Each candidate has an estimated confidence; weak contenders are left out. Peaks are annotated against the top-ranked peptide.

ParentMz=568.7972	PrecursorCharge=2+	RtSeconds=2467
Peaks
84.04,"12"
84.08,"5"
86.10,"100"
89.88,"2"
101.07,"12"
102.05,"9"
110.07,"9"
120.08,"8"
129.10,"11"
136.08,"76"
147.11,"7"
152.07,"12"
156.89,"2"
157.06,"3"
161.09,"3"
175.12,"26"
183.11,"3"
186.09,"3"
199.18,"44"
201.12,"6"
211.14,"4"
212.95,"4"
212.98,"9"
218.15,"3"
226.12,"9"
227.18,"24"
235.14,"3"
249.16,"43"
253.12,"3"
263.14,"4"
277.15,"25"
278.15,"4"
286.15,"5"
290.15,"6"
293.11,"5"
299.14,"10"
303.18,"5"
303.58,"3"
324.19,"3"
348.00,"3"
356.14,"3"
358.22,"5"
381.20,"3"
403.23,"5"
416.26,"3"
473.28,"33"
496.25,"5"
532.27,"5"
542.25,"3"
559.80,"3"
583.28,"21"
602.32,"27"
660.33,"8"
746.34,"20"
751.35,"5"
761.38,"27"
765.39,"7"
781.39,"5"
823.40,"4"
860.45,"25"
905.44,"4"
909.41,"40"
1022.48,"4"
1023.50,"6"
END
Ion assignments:
y1 +R 175.12
y2 +D 290.15
y3 +L 403.23
y4 +E 532.27
y5 +Q 660.33
y6 +T 761.38
y6++ 381.20
y7 +V 860.45
y8 +Y 1023.50
b2 +LY 277.15
b3-H2O 358.22
a2 249.16
p-H2O++ 559.80
int(VT-H2O) 183.11
int(VT) 201.12
int(YV-CO) 235.14
int(YV) 263.14
E-H2O immonium 84.04
L/I immonium 86.10
Q immonium 101.07
E immonium 102.05
Y immonium 136.08
Peptide call: LYVTQELDR (probable)
Error: -6.6 ppm
Explained intensity: 51%
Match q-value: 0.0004
From protein: Cadherin-16 (CDH16, Q5E9G7)
Precursor neutral mass: 1135.580 Da
Order taken from the database: none

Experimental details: The material is from Bos taurus. Sample details: strain: German Holstein; material: kidney cortex and medulla; medium: total mixed ration, 15% crude protein. Digestion was done with trypsin. Instrument used: Q Exactive HF.